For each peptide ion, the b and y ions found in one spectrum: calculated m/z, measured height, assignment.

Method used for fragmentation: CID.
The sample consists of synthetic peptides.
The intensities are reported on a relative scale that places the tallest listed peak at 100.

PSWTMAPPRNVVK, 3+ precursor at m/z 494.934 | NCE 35
147.11 2 y1
173.13 1 y3++
185.09 7 b2
230.15 1 y4++
246.18 1 y2
308.20 1 y5++
345.25 1 y3
371.17 2 b3
405.25 10 y7++
440.77 5 y8++
459.29 1 y4
472.22 5 b4
506.29 6 y9++
512.76 1 b9++
556.82 20 y10++
569.78 4 b10++
603.26 3 b5
615.39 1 y5
619.31 13 b11++
649.86 100 y11++
668.85 8 b12++
674.30 4 b6
693.37 74 y12++
712.45 2 y6
771.35 1 b7
809.50 10 y7
868.40 1 b8
880.54 2 y8
1011.58 1 y9
1024.50 1 b9
1112.62 1 y10
1138.55 1 b10
1237.61 1 b11

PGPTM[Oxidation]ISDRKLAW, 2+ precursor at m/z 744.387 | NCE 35
252.13 1 b3
276.13 4 y2
353.18 4 b4
389.22 2 y3
438.24 1 y7++
486.23 4 b9++
500.22 6 b5
517.31 11 y4
568.30 3 y9++
613.30 13 b6
618.82 2 y10++
673.41 100 y5
695.86 33 y12++
700.33 4 b7
788.44 12 y6
815.36 64 b8
875.47 50 y7
971.46 10 b9
988.56 39 y8
1099.56 9 b10
1135.59 9 y9
1212.64 4 b11
1236.64 4 y10
1283.68 2 b12
1333.69 2 y11
1390.71 2 y12

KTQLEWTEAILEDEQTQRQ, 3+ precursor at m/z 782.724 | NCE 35
230.15 1 b2
236.15 1 b4++
266.65 1 y4++
303.18 7 y2
330.67 1 y5++
358.21 1 b3
395.20 1 y6++
431.24 6 y3
444.23 1 b7++
471.29 2 b4
508.76 1 b8++
517.23 1 y8++
532.28 11 y4
544.27 3 b9++
573.77 3 y9++
600.82 8 b10++
630.31 1 y10++
657.36 9 b11++
660.34 5 y5
665.83 1 y11++
721.88 6 b12++
730.35 1 y12++
779.39 1 b13++
786.41 1 b6
789.38 2 y6
843.91 11 b14++
873.92 1 y14++
887.46 5 b7
904.41 8 y7
907.94 15 b15++
938.44 1 y15++
958.47 11 b16++
994.98 1 y16++
1016.50 5 b8
1022.50 23 b17++
1033.45 6 y8
1087.54 4 b9
1100.55 100 b18++
1109.53 1 y18++
1146.54 3 y9
1200.63 8 b10
1259.62 1 y10
1313.71 2 b11
1330.66 1 y11
1442.75 1 b12
1459.70 1 y12
1557.78 1 b13
1560.75 1 y13
1686.82 1 b14
1814.88 1 b15
1988.96 1 y16

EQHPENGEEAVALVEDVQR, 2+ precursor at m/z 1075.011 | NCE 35
303.18 1 y2
395.17 24 b3
402.25 32 y3
492.22 2 b4
517.27 23 y4
525.71 1 b9++
550.31 1 y10++
561.23 1 b10++
621.26 5 b5
646.28 53 b12++
646.32 53 y5
679.35 1 y12++
702.82 1 b13++
735.31 5 b6
745.38 61 y6
752.36 1 b14++
792.33 3 b7
816.88 1 b15++
829.41 1 y15++
858.47 48 y7
874.39 1 b16++
877.93 57 y16++
921.37 10 b8
929.51 95 y8
946.46 100 y17++
1010.49 13 y18++
1028.57 26 y9
1050.41 14 b9
1099.61 30 y10
1121.45 6 b10
1220.52 28 b11
1228.65 26 y11
1291.55 13 b12
1357.70 8 y12
1404.64 17 b13
1414.72 29 y13
1503.71 20 b14
1528.76 18 y14
1632.75 6 b15
1657.80 10 y15
1747.78 9 b16
1754.86 99 y16
1846.85 1 b17
1891.91 1 y17
1974.90 2 b18

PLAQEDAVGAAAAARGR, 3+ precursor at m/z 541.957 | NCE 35
175.12 1 y1
194.62 1 y3++
211.14 24 b2
230.14 1 y4++
232.14 1 y2
265.66 1 y5++
282.18 13 b3
301.18 1 y6++
336.70 1 y7++
372.22 1 y8++
388.24 1 y3
400.73 10 y9++
410.24 6 b4
450.26 7 y10++
459.28 1 y4
485.78 31 y11++
530.32 5 y5
543.29 1 y12++
601.35 1 y6
607.82 76 y13++
654.31 7 b6
671.84 100 y14++
672.39 100 y7
696.87 1 b15++
725.38 5 b16++
743.43 1 y8
763.91 93 y16++
800.45 1 y9
824.41 1 b8
881.44 1 b9
899.52 1 y10
952.47 1 b10
970.55 1 y11
1023.51 1 b11
1085.58 1 y12
1094.55 1 b12
1165.58 1 b13
1214.62 1 y13
1236.62 1 b14

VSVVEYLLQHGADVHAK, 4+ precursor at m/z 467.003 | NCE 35
147.11 1 y1
178.11 2 y3++
187.11 18 b2
190.44 1 y5+++
214.12 1 y6+++
218.15 2 y2
227.64 18 y4++
233.13 1 y7+++
278.81 1 y8+++
285.16 1 y5++
286.18 9 b3
320.67 1 y6++
321.50 1 y9+++
349.19 1 y7++
355.21 3 y3
359.19 13 y10+++
385.24 8 b4
396.89 27 y11+++
417.71 10 y8++
451.24 28 y12+++
454.28 5 y4
481.74 14 y9++
494.26 8 y13+++
514.29 12 b5
527.28 80 y14+++
538.29 82 y10++
560.30 100 y15+++
569.30 3 y5
573.63 4 b16+++
584.82 4 b10++
589.31 51 y16+++
594.83 50 y11++
640.34 1 y6
676.36 61 y12++
677.35 36 b6
697.36 6 y7
706.36 33 b13++
740.88 61 y13++
755.90 1 b14++
790.41 33 y14++
790.43 33 b7
824.43 1 b15++
834.42 2 y8
903.52 1 b8
962.48 1 y9
1031.58 1 b9
1168.64 1 b10
1225.66 1 b11

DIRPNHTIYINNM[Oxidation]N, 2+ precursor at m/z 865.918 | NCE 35
280.10 2 y2
385.22 10 b3
394.14 7 y3
417.71 1 b7++
474.26 7 b8++
482.27 1 b4
508.18 15 y4
555.79 3 b9++
568.26 1 y9++
596.32 5 b5
612.33 3 b10++
621.27 10 y5
625.29 1 y10++
669.35 9 b11++
673.81 1 y11++
726.37 15 b12++
733.37 26 b6
751.86 18 y12++
784.33 50 y6
799.89 74 b13++
808.40 55 y13++
834.42 100 b7
897.41 6 y7
947.51 95 b8
998.46 4 y8
1110.57 35 b9
1135.52 3 y9
1223.65 52 b10
1249.56 1 y10
1337.70 12 b11
1346.62 10 y11
1451.74 3 b12
1502.72 1 y12

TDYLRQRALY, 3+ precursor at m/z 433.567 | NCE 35
182.08 6 y1
217.08 16 b2
295.17 1 y2
325.17 1 b5++
366.20 1 y3
380.15 2 b3
389.20 1 b6++
403.74 5 y6++
460.28 14 y7++
467.25 2 b7++
502.77 2 b8++
522.30 1 y4
541.81 100 y8++
559.31 34 b9++
599.32 28 y9++
650.36 1 y5

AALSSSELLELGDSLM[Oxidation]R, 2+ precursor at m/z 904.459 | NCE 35
256.17 1 b3
322.15 3 y2
343.20 1 b4
430.23 1 b5
435.24 4 y3
517.26 1 b6
522.27 21 y4
525.27 1 y9++
581.81 1 y10++
637.30 31 y5
646.30 5 b7
646.33 5 y11++
689.85 1 y12++
694.32 100 y6
733.36 1 y13++
759.39 15 b8
776.88 3 y14++
807.40 54 y7
833.42 5 y15++
868.94 1 y16++
872.47 29 b9
936.45 56 y8
1001.51 40 b10
1049.53 31 y9
1114.60 47 b11
1162.61 16 y10
1171.62 19 b12
1286.65 12 b13
1291.66 5 y11
1373.68 5 b14
1378.69 5 y12
1465.72 3 y13
1486.76 2 b15
1552.75 2 y14
1633.80 4 b16
1665.84 1 y15

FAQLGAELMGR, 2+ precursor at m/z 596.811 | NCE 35
175.12 1 y1
219.11 4 b2
232.14 16 y2
303.16 1 y5++
347.17 33 b3
363.18 20 y3
367.19 1 y7++
460.26 35 b4
476.26 18 y4
487.76 32 y9++
517.28 12 b5
523.28 4 y10++
588.31 30 b6
605.31 27 y5
676.34 24 y6
717.36 11 b7
733.37 100 y7
830.44 14 b8
846.45 47 y8
961.48 21 b9
974.51 9 y9
1018.50 4 b10
1045.55 2 y10

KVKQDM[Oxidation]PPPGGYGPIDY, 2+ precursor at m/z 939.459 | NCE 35
297.11 1 y2
356.27 1 b3
410.19 1 y3
484.32 1 b4
507.24 4 y4
519.28 2 b9++
547.79 1 b10++
564.27 7 y5
576.30 1 b11++
599.35 16 b5
657.83 2 b12++
686.34 1 b13++
727.33 6 y6
734.87 2 b14++
746.39 23 b6
784.35 5 y7
791.41 22 b15++
825.88 5 y15++
841.37 4 y8
843.44 6 b7
848.92 100 b16++
875.41 3 y16++
1035.48 14 y10
1037.54 1 b9
1094.57 5 b10
1132.53 54 y11
1151.59 4 b11
1279.57 14 y12
1314.65 13 b12
1371.67 8 b13
1394.59 1 y13
1522.65 2 y14
1581.81 1 b15
1650.75 1 y15
1749.82 1 y16